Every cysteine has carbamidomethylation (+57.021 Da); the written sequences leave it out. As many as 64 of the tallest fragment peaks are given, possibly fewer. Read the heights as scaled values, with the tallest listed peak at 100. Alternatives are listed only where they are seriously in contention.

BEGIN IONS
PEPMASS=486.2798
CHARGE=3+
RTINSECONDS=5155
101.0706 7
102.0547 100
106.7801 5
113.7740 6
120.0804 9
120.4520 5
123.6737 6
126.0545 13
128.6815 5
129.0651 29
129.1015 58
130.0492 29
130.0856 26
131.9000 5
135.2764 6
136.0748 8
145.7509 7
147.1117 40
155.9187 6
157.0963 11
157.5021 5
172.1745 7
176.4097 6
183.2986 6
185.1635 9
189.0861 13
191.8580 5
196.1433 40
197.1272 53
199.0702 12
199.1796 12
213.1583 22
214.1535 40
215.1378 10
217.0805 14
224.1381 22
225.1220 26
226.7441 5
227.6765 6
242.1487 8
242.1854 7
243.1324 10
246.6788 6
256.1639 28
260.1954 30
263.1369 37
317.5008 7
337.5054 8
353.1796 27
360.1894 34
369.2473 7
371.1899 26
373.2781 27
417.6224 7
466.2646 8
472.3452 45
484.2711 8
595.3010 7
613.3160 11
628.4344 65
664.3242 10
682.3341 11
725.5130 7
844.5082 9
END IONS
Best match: QIELESEGVVLLK, 99%
PTMs: none
Theoretical neutral mass: 1455.8185 Da
Error: -0.6 ppm
Share of listed intensity explained: 56%
Bond coverage: 9 of 12
From protein: Protein disulfide-isomerase (pdi, A0A1S0S010)
Location: 197-209
Neutral mass: 1455.818 Da
Residues the ladder does not order: Q1-I2, S6-E7, G8-V9
Interpreted peaks: {"a1": 101.07, "imm(E)": 102.05, "y1-H2O": 129.10, "y1-NH3": 130.09, "y1": 147.11, "a2": 214.15, "b2-H2O": 224.14, "b2-NH3": 225.12, "b2": 242.15, "y2-H2O": 242.19, "internal GVV": 256.16, "y2": 260.20, "b3-H2O": 353.18, "internal GVVL": 369.25, "b3": 371.19, "y3": 373.28, "b4-H2O": 466.26, "y4": 472.35, "b4": 484.27, "b5-H2O": 595.30, "b5": 613.32, "y6": 628.43, "b6-H2O": 682.33, "y8": 844.51}

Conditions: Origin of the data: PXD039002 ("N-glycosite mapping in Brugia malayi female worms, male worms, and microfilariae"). Sample source (organism): Brugia malayi. Conditions of this sample: material: whole worms; time: adult female; treatment: PNGase F deglycosylation in 18O water; extract: total tryptic peptides (no enrichment). Digestion enzyme: trypsin. Run on Q Exactive, fragmented with HCD.